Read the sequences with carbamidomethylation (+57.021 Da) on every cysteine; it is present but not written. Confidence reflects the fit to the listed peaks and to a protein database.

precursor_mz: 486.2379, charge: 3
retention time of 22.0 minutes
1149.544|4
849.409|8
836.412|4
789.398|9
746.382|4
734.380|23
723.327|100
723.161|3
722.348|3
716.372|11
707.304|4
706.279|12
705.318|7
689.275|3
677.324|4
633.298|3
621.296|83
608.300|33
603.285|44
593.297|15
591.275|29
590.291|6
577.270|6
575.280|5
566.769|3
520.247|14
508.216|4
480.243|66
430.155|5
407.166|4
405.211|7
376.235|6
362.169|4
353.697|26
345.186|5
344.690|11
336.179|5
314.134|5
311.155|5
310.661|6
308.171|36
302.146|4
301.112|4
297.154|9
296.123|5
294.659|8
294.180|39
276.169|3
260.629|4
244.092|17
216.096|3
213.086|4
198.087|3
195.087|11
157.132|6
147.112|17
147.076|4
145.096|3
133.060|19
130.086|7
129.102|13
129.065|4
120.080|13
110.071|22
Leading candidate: LGHPDTLN[+0.9840]QGEFK - confident, 99%
Elemental formula: C64H97N17O22
Calculated mass: 1455.6994 Da
Mass error: -5.2 ppm
Matched intensity: 77%
Cleavages seen: 8 of 12
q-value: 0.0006
Protein match: Protein S100-A9 (S100A9, P06702)
Residues: 26-38
Organism: Homo sapiens
Precursor neutral mass: 1455.692 Da
Order not shown by the fragments: L1-H3, P4-D5, G10-E11
Fragment ions: {"723.327": "y6+", "621.296": "b6+", "480.243": "y4+", "603.285": "b6-H2O+", "294.180": "y2+", "308.171": "b3+", "608.300": "y5+", "591.275": "y5-NH3+", "734.380": "b7+", "110.071": "Imm-H", "147.112": "y1+", "244.092": "int(N[+0.9840]Q)", "520.247": "b5+", "129.102": "y1-H2O+", "120.080": "Imm-F", "716.372": "b7-H2O+", "195.087": "int(GH)", "849.409": "b8+", "130.086": "y1-NH3+", "705.318": "y6-H2O+", "405.211": "y3-H2O+", "590.291": "y5-H2O+", "311.155": "b6++", "430.155": "int(N[+0.9840]QGE)", "296.123": "int(PDT-H2O)", "314.134": "int(PDT)", "260.629": "b5++", "362.169": "y6++", "1149.544": "y10+", "213.086": "int(PD)", "407.166": "int(GHPD)", "836.412": "y7+", "302.146": "b6-H2O++", "301.112": "int(N[+0.9840]QG)", "276.169": "y2-H2O+", "216.096": "int(N[+0.9840]Q-CO)"}

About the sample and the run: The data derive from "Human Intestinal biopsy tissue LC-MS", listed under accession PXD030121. The sample material stems from Homo sapiens. Sample conditions: material: colon biopsy tissue; clinical group: severe ulcerative colitis; treatment: none (no infliximab history). Peptides were generated by digestion with trypsin. MS2 spectra: HCD, acquired on Orbitrap Exploris 480.